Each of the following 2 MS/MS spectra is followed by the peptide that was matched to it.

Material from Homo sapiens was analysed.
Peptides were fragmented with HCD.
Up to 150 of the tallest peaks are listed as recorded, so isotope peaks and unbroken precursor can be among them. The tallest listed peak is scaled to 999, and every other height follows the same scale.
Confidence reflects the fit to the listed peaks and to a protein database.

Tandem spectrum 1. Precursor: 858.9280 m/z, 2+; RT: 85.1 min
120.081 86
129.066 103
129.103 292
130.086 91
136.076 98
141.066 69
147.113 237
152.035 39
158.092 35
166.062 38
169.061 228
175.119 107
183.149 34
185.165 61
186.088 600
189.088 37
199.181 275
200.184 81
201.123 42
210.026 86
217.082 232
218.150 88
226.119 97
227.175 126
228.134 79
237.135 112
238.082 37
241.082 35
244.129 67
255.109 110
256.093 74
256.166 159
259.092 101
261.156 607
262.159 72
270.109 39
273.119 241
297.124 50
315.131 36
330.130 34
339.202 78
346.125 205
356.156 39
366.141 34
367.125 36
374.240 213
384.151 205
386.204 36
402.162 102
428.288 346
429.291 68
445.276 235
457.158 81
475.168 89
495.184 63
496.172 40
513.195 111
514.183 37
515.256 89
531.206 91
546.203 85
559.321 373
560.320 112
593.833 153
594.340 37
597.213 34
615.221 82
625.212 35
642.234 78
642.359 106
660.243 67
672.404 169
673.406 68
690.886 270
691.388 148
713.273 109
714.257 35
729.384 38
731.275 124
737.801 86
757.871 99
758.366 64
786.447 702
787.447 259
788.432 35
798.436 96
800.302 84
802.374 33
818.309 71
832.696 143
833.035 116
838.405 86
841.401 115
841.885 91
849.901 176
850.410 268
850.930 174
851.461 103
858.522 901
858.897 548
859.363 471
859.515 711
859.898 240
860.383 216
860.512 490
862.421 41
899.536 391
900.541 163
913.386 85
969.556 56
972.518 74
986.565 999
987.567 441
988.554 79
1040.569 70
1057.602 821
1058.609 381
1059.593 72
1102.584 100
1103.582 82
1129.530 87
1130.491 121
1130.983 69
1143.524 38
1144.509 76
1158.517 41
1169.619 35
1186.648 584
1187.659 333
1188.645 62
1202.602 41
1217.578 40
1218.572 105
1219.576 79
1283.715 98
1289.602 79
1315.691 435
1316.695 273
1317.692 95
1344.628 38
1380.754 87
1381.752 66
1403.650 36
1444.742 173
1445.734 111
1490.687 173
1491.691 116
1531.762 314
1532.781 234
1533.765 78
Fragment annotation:
986.565	y9+
1057.602	y10+
786.447	y7+
261.156	y2+
186.088	b2+
1186.648	y11+
987.567	y9+ M+1
1315.691	y12+
899.536	y8+
1058.609	y10+ M+1
559.321	y5+
1187.659	y11+ M+1
1531.762	y14+
129.103	y1-H2O+
1316.695	y12+ M+1
850.410	parent-NH3++
787.447	y7+ M+1
273.119	b3+
147.113	y1+
445.276	y4+
217.082	SE internal
169.061	b2-NH3+
374.240	y3+
346.125	SEE internal
384.151	b4-H2O+
1444.742	y13+
672.404	y6+
900.541	y8+ M+1
560.320	y5+ M+1
513.195	b5-H2O+
1445.734	y13+ M+1
255.109	b3-H2O+
713.273	b7-H2O+
402.162	b4+
259.092	EE internal
757.871	y14-NH3++
1317.692	y12+ M+2
130.086	y1-NH3+
531.206	b5+
475.168	SEEE internal
913.386	b9-H2O+
800.302	b8-H2O+
228.134	IN internal
642.234	b6-H2O+
256.093	b3-NH3+
262.159	y2+ M+1
1040.569	y10-NH3+
673.406	y6+ M+1
244.129	y2-NH3+
660.243	b6+
758.366	y14-NH3++ M+1
201.123	SI internal
189.088	SE-CO internal
514.183	b5-NH3+
386.204	ASIN internal
241.082	EE-H2O internal
1169.619	y11-NH3+
714.257	b7-NH3+
158.092	a2+
330.130	EEA internal
Shortlist:
1. GQSEEEASINLNAINK | confident, 99%
Organism: Homo sapiens
Measured neutral mass: 1715.841 Da
Residues whose order the peaks leave open: G1-Q2

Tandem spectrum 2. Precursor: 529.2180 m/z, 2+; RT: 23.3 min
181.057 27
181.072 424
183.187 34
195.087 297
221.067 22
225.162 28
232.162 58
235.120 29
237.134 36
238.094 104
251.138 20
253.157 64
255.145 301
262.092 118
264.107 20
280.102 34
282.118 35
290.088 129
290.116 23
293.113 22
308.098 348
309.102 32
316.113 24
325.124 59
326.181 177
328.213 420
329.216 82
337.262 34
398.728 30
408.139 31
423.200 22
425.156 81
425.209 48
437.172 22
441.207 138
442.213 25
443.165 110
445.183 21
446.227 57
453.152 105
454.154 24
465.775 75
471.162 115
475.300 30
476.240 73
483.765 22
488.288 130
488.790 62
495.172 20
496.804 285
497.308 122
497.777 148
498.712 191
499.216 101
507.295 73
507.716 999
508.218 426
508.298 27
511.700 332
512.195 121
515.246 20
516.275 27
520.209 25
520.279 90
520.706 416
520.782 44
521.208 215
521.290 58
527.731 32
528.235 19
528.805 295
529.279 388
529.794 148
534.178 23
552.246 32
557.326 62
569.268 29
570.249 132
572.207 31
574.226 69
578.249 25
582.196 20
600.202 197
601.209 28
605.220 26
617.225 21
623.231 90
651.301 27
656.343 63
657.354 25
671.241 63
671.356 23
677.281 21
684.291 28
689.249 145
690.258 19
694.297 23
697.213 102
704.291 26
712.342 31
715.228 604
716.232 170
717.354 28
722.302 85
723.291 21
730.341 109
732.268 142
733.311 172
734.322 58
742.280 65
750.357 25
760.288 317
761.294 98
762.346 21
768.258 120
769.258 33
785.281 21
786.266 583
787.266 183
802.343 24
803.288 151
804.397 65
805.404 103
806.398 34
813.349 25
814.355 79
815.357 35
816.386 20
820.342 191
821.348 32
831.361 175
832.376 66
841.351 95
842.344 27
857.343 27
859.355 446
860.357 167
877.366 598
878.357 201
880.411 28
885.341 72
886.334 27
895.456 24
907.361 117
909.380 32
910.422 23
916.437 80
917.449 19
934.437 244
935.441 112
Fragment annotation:
877.366	y8+
859.355	y8-H2O+
181.072	b1+
520.706	parent-NH3++
255.145	y2+
521.208	parent-NH3++ M+1
820.342	y7+
326.181	y3+
733.311	y6+
860.357	y8-H2O+ M+1
803.288	b7+
441.207	y4+
570.249	y5+
238.094	b2+
325.124	b3+
237.134	y2-H2O+
552.246	y5-H2O+
821.348	y7+ M+1
408.139	YED internal
520.209	parent-H2O++
442.213	y4+ M+1
316.113	EDA internal
423.200	y4-H2O+
617.225	b5+
785.281	b7-H2O+
495.172	SYED internal
Shortlist:
1. [Carbamyl]-HGSYEDAVH | confident, 99%
Organism: Homo sapiens
Measured neutral mass: 1056.421 Da
Residues whose order the peaks leave open: V8-H9